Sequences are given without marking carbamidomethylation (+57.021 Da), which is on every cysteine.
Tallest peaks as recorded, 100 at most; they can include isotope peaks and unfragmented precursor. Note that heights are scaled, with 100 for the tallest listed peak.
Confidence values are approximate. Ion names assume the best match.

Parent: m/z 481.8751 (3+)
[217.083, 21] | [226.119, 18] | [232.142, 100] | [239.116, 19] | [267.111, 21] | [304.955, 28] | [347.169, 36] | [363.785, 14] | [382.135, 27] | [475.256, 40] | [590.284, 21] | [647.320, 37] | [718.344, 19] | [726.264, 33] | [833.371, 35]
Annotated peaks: {"232.142": "y2", "347.169": "y3", "475.256": "y4", "590.284": "y5", "647.320": "y6", "718.344": "y7", "833.371": "y8", "382.135": "b3", "726.264": "b6", "217.083": "a2"}
Ranking:
1. DEHTQDAGDKDGR	0.99
Modifications: none
Theoretical neutral mass: 1442.6022 Da
Error: +0.9 ppm
Backbone bonds with an ion: 8 of 12
Order not shown by the fragments: D1-H3, T4-Q5, G12-R13

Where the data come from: The sample originates from Mycobacterium tuberculosis. Proteogenomic and multi-omics characterisation of Mycobacterium tuberculosis strain RUS_B0, a representative of the Beijing B0/W148 cluster, compared with reference strain H37Rv. Label-free proteomics of cultured cells was combined with genome and RNA-seq data to find expression differences, correct gene start sites and identify new genes; the H37Rv proteome came from a separate dataset. The sample: material: cells; medium: Middlebrook 7H9 with OADC; extract: whole-cell lysate, in-gel trypsin digest. Digestion was done with trypsin. The experiment used Q Exactive as its mass spectrometer.